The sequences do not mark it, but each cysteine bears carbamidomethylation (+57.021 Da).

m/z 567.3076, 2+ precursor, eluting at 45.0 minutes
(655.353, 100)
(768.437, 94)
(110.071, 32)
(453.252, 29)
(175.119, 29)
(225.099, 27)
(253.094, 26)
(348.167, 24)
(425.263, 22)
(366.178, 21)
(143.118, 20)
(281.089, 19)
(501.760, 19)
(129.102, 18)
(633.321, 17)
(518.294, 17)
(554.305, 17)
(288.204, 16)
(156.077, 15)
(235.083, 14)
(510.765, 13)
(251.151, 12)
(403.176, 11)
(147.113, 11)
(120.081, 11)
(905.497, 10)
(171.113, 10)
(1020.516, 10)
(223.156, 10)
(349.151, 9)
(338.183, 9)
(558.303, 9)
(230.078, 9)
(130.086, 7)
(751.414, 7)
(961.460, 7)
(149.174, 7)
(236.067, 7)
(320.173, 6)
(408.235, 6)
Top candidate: IN[Deamidated]HLTEHLR
Reliability: very high
Modified residues: deamidation on N2; Elemental formula: C49H80N16O15; Calculated monoisotopic mass: 1132.5989 Da; Mass error: +1.5 ppm; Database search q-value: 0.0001; Protein: Small ribosomal subunit protein uS15 (rpsO, Q8RHN4); Taxon: Fusobacterium nucleatum; Observed mass: 1132.601 Da
Annotated peaks:
(655.353, 100) y5
(768.437, 94) y6
(110.071, 32) H immonium
(453.252, 29) y7^2
(175.119, 29) y1
(225.099, 27) N[Deamidated]H-CO internal
(253.094, 26) N[Deamidated]H internal
(348.167, 24) b3-H2O
(425.263, 22) y3
(366.178, 21) b3
(143.118, 20) n/a
(281.089, 19) n/a
(501.760, 19) y8-H2O^2
(129.102, 18) n/a
(633.321, 17) n/a
(518.294, 17) n/a
(554.305, 17) y4
(288.204, 16) y2
(156.077, 15) n/a
(235.083, 14) n/a
(510.765, 13) y8^2
(251.151, 12) HL internal
(403.176, 11) n/a
(147.113, 11) n/a
(120.081, 11) n/a
(905.497, 10) y7
(171.113, 10) n/a
(1020.516, 10) y8
(223.156, 10) HL-CO internal
(349.151, 9) b3-NH3
(338.183, 9) a3
(558.303, 9) precursor-H2O^2
(230.078, 9) n/a
(130.086, 7) n/a
(751.414, 7) y6-NH3
(961.460, 7) n/a
(149.174, 7) n/a
(236.067, 7) n/a
(320.173, 6) n/a
(408.235, 6) y3-NH3

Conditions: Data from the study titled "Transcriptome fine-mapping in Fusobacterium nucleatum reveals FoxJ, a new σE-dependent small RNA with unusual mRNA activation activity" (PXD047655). Material from Fusobacterium nucleatum subsp. nucleatum ATCC 23726 was analysed. Conditions of this sample: strain: ATCC 23726; material: cells; genome: NZ_CP028109.1. Proteins were digested with trypsin. MS instrument: Orbitrap Fusion | fragmentation: HCD.